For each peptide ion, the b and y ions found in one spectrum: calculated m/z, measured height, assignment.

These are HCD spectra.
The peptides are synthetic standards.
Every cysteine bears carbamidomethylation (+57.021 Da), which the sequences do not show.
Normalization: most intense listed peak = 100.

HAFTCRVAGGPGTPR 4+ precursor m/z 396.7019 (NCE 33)
136.589	9	y2++
175.119	60	y1
209.103	89	b2
264.150	21	y5++
272.172	84	y2
356.172	8	b3
373.219	17	y3
387.179	28	b6++
430.241	86	y4
436.713	16	b7++
457.219	4	b4
472.232	14	b8++
500.743	37	b9++
527.294	6	y5
529.253	100	b10++
564.291	7	y11++
606.291	9	b12++
1057.500	4	b10

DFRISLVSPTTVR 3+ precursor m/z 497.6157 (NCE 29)
175.119	14	y1
238.645	2	y4++
263.103	2	b2
274.187	3	y2
287.171	69	y5++
330.687	31	y6++
366.706	9	b6++
375.235	11	y3
416.240	5	b7++
419.204	4	b3
459.756	11	b8++
476.283	29	y4
532.288	4	b4
573.336	100	y5
614.872	5	y11++
619.320	21	b5
660.367	84	y6
732.404	72	b6
759.436	13	y7
831.472	36	b7
918.504	16	b8

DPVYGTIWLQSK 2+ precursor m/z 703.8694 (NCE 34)
147.113	10	y1
213.087	89	b2
234.145	26	y2
312.155	100	b3
362.203	33	y3
475.219	12	b4
475.287	43	y4
532.240	5	b5
548.295	1	y9++
633.288	4	b6
646.356	2	y11++
661.367	50	y5
746.372	4	b7
774.451	13	y6
875.499	15	y7
932.520	66	y8
1095.583	68	y9
1194.652	11	y10

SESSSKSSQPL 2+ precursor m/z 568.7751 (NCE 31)
217.082	31	b2
229.155	100	y2
304.114	4	b3
606.273	5	b6
693.305	6	b7
746.404	4	y7
780.337	3	b8
833.436	4	y8
908.396	28	b9
920.468	22	y9

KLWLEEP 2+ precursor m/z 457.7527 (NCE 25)
116.071	100	y1
242.186	4	b2
245.113	4	y2
428.266	8	b3
541.350	14	b4
670.392	24	b5
799.435	54	b6